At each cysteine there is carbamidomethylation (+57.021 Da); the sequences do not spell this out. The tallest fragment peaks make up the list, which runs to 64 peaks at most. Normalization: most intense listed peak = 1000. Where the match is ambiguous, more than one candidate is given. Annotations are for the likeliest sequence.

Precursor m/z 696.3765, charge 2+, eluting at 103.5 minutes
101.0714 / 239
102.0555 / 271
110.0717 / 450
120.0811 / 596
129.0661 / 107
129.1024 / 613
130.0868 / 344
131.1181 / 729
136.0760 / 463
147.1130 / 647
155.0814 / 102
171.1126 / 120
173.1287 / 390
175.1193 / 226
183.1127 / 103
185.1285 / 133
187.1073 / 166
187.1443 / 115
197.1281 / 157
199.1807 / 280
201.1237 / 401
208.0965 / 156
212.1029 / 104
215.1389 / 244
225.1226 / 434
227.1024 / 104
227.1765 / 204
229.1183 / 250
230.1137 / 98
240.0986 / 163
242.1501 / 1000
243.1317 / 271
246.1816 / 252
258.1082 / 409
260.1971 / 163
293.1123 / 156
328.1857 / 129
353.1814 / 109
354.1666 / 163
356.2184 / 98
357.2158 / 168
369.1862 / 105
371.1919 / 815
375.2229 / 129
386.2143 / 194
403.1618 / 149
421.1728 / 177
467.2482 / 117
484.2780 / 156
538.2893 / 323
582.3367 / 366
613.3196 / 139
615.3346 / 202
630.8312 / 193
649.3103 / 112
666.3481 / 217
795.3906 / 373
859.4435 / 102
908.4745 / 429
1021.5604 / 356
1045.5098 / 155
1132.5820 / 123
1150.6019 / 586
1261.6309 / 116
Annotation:
mz,ion
101.07,immonium Q
102.06,immonium E
129.10,y1-18
130.09,y1-17
136.08,immonium Y
147.11,y1
199.18,int LL-28
201.12,int EV-28
225.12,b2-17
227.18,int LL
229.12,int EV
230.11,int QE-28
240.10,int QE-18
242.15,b2
246.18,y2
258.11,int QE
293.11,int YE
353.18,b3-18
354.17,b3-17
356.22,int ELL
357.22,y3-18
371.19,b3
375.22,y3
403.16,int EQY-18
421.17,int EQY
467.25,b4-17
484.28,b4
538.29,y4
630.83,y10-18^2
666.35,y5
795.39,y6
908.47,y7
1021.56,y8
1132.58,y9-18
1150.60,y9
1261.63,y10-17
Leading candidate: IQELLEQYEVK [99%]
Modified residues: none; Chemical formula: C63H102N14O21; Precursor error: +2.9 ppm; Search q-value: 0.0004; Organism: Caenorhabditis elegans; Precursor neutral mass: 1390.738 Da; Order not fixed by the main ion series: I1-Q2

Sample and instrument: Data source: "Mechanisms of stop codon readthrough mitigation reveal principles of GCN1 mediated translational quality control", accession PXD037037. The study's record names Caenorhabditis elegans and Homo sapiens. Digestion of the proteins employed trypsin. Instrument: Q Exactive HF (fragmentation by HCD).